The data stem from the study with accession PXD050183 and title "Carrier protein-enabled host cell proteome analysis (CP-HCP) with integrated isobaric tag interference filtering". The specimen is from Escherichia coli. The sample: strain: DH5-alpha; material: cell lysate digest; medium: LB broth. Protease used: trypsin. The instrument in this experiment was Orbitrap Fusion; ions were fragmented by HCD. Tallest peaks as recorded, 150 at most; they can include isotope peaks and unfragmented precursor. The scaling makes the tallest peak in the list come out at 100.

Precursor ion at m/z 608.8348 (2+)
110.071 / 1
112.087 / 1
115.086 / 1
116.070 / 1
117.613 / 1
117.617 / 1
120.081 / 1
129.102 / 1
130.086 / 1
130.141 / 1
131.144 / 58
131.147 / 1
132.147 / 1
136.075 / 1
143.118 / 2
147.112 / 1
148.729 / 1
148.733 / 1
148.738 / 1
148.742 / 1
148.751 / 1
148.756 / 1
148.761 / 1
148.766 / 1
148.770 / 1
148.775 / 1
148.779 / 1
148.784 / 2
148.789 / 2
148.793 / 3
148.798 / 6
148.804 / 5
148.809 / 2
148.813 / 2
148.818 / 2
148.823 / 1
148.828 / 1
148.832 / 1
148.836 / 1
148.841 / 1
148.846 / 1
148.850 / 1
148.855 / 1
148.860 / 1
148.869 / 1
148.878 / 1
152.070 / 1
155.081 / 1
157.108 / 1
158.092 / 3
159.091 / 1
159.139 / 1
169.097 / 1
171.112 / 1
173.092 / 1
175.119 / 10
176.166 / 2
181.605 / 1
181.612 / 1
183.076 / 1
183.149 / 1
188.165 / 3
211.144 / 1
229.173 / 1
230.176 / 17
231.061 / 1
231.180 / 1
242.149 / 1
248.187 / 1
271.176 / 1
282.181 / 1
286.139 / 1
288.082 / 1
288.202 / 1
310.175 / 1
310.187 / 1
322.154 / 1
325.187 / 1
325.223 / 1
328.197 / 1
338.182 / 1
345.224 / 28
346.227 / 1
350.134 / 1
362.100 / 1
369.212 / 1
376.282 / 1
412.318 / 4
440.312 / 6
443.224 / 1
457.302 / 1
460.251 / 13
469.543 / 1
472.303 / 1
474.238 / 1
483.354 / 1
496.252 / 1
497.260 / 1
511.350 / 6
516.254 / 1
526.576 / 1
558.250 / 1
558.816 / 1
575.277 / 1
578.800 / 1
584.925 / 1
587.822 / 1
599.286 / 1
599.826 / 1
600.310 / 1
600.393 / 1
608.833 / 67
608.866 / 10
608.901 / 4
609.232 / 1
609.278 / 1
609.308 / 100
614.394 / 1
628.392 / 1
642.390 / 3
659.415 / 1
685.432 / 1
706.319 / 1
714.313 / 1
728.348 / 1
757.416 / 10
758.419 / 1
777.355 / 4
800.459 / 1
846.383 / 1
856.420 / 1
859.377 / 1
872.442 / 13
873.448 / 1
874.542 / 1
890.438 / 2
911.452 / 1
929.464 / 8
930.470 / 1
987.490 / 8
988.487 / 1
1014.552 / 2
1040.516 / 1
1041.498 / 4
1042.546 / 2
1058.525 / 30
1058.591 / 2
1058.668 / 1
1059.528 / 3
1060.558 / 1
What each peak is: 175.12 y1, 288.20 y2, 345.22 y3, 460.25 y4, 575.28 y5, 706.32 y6, 777.36 y7, 890.44 y8, 440.31 b2, 511.35 b3, 642.39 b4, 757.42 b5, 872.44 b6, 929.46 b7, 1042.55 b8, 157.11 y1-H2O, 158.09 y1-NH3, 271.18 y2-NH3, 328.20 y3-NH3, 443.22 y4-NH3, 558.25 y5-NH3, 911.45 b7-H2O, 412.32 a2, 483.35 a3, 614.39 a4, 1014.55 a8, 599.83 prec-H2O^2+, 600.31 prec-NH3^2+, 608.83 prec^2+, 143.12 internal GL-CO, 171.11 internal GL, 231.06 internal DD, 286.14 internal DGL, 288.08 internal DDG, 362.10 internal MDD, 112.09 immonium R-NH3, 130.14 reporter ion, 131.14 reporter ion, 131.15 reporter ion, 132.15 reporter ion 13C, 346.23 y3 13C, 758.42 b5 13C, 873.45 b6 13C, 930.47 b7 13C
Ranking:
* [+229.1629]-PIAMDDGLR [99%]
Mods: a TMT 6/10/11-plex tag on the N-terminus; Formula: C49[13C]4H90N13[15N]O16S; Calculated monoisotopic mass: 1215.6484 Da; Error: +5.4 ppm; Explained intensity: 50%; Cleavages seen: 8 of 8; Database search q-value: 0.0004; Protein: Elongation factor Tu (tufA, P0A6N3); Residues: 366-374; Species: Escherichia coli; Measured neutral mass: 1215.655 Da; Cleavage: one end was not made by the enzyme; Residues whose order the peaks leave open: none